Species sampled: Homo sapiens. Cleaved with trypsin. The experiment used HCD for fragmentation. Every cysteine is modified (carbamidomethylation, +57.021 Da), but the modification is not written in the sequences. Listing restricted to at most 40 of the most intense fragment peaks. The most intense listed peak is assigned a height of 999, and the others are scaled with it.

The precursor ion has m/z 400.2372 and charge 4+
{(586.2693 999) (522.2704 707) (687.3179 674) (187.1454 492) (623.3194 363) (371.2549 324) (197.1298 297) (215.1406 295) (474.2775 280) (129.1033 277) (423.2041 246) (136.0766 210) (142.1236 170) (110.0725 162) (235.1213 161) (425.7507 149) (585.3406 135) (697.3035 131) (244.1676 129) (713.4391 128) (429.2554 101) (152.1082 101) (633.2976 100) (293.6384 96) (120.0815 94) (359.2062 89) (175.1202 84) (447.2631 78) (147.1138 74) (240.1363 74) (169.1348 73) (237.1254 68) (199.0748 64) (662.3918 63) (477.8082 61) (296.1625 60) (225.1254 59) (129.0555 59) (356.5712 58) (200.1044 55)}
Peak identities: {"y1": 147.1138, "y2": 244.1676, "y5": 585.3406, "y6": 713.4391, "y7 2+": 425.7507, "y8 2+": 474.2775, "b2": 225.1254, "b3": 296.1625, "y1-H2O": 129.1033, "a2": 197.1298, "Imm-H": 110.0725}
Sequence: (-17.03)-QLAQKVPHKLNNPK - high, 99%
Modifications: cyclisation to pyroglutamate on the N-terminus; Error: +6.0 ppm; Source protein: U5 small nuclear ribonucleoprotein 200 kDa helicase (SNRNP200, O75643); Location: 1870-1883; Measured neutral mass: 1596.920 Da